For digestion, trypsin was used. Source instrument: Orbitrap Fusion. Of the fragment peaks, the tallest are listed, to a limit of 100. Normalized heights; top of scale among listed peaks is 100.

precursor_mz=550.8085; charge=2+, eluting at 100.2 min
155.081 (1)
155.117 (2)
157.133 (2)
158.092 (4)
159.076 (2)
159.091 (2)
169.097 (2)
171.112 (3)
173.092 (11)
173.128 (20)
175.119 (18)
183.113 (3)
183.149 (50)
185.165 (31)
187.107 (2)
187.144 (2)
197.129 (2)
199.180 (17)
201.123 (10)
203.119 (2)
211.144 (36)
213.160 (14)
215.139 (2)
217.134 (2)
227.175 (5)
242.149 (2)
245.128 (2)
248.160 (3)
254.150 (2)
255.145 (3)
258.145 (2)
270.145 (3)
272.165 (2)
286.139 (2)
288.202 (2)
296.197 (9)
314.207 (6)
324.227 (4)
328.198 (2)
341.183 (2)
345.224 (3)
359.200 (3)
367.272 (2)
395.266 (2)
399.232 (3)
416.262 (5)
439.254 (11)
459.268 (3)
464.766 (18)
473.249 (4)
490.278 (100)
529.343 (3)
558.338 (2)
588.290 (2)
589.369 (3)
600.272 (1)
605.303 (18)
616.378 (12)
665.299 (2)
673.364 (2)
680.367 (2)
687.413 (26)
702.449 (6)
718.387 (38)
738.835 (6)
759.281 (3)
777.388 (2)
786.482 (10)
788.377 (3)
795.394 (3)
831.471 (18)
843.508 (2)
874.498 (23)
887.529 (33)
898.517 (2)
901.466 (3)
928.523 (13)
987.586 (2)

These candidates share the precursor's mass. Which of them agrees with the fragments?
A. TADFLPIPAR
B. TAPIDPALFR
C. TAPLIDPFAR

Option C: TAPLIDPFAR. Series b and y, matched ions: 4 for A, 7 for B and 9 for C.

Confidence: 0.99
Assigned peaks: 155.081 is b2-H2O | 158.092 is y1-NH3 | 173.092 is b2 | 175.119 is y1 | 242.149 is a3 | 270.145 is b3 | 324.227 is PLI internal | 395.266 is APLI internal | 439.254 is PLID internal | 464.766 is y8^2 | 473.249 is y4-NH3 | 490.278 is y4 | 605.303 is y5 | 718.387 is y6 | 831.471 is y7 | 928.523 is y8